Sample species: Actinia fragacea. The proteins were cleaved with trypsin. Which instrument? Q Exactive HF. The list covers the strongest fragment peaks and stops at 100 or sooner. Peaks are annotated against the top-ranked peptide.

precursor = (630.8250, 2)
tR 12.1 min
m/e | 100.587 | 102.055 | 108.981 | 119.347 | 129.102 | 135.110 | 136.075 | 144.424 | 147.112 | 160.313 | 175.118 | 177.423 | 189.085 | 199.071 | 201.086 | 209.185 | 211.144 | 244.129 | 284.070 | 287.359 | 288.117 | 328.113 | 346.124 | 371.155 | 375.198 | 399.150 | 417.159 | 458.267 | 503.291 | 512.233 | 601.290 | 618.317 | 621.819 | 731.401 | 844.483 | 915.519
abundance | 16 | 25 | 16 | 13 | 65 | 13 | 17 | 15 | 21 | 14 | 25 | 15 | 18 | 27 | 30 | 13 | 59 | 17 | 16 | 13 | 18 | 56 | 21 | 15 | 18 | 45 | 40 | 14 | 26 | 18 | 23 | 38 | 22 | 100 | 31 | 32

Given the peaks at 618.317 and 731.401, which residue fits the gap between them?
A gap of 113.084 fits leucine or isoleucine (L/I), residue mass 113.084.

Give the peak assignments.
102.055 is a1; 129.102 is y1-H2O; 147.112 is y1; 189.085 is a2; 199.071 is b2-H2O; 201.086 is internal EA; 244.129 is y2-NH3; 288.117 is internal SEA; 328.113 is b3-H2O; 346.124 is b3; 375.198 is y3; 399.150 is b4-H2O; 417.159 is b4; 458.267 is y8^2; 503.291 is y4; 512.233 is b5-H2O; 601.290 is y5-NH3; 618.317 is y5; 621.819 is prec-H2O^2; 731.401 is y6; 844.483 is y7; 915.519 is y8

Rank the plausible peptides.
ESEAIIDKNNK
Probability: 0.99
Not ruled out: none found

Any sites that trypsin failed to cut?
Count: 1. Location: after K8.

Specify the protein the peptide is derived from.
GRIP and coiled-coil domain-containing protein 2-like (LOC116301995, A0A6P8IJG5, Actinia tenebrosa), residues 1430 to 1440.

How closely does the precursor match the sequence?
The theoretical m/z is 630.8251, which gives an error of -0.2 ppm.